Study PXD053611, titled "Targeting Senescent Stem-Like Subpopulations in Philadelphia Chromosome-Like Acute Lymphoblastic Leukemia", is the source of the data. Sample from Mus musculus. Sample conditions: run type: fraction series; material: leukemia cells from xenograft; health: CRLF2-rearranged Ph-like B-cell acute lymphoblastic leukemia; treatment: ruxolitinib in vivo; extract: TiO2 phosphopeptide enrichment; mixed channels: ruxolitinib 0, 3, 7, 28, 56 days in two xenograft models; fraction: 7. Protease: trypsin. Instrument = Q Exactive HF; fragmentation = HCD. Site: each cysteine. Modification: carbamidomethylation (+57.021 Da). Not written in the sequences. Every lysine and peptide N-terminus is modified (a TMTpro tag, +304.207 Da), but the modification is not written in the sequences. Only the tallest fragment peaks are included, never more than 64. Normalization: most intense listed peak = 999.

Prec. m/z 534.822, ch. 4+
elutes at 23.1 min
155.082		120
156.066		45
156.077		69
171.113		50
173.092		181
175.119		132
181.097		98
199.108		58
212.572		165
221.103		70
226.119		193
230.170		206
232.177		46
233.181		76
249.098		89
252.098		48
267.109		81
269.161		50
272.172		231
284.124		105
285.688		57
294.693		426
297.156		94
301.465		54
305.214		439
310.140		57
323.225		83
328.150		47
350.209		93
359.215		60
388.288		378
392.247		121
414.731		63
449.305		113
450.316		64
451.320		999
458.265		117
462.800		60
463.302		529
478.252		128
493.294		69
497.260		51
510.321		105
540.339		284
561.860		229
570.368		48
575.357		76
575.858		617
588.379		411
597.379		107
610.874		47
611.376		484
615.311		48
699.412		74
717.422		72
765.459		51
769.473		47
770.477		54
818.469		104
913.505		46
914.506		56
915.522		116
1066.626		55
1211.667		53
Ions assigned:
y1 +K: 451.320
y2 +H: 588.379
y2 2+: 294.693
y3 +E: 717.422
y3 2+: 359.215
y4 +T: 818.469
y5 +P: 915.522
y5 2+: 458.265
y9: 1211.667
b1 +S: 392.247
b2 +T: 493.294
b3 2+ +K: 463.302
b5 2+ +PG: 540.339
b6 2+ +A: 575.858
b7 2+ +A: 611.376
y2-H2O: 570.368
y3-H2O: 699.412
y3-H2O 2+: 350.209
PG internal: 155.082
PT-CO internal: 171.113
PT-H2O internal: 181.097
PT internal: 199.108
PGA internal: 226.119
EH-H2O internal: 249.098
EH internal: 267.109
PGAA internal: 297.156
PTE-H2O internal: 310.140
PTE internal: 328.150
intact tag: 305.214
Best hit: STKPGAAPTEHK (0.99)
Elemental formula: C76[13C]21H161N19[15N]6O27
Monoisotopic mass: 2135.2520 Da
Backbone bonds with an ion: 10 of 11
Protein: Cell cycle and apoptosis regulator protein 2 (Ccar2, Q8VDP4)
Position in protein: 788-799
Species: Mus musculus
Observed mass: 2135.259 Da
Order not shown by the fragments: P4-G5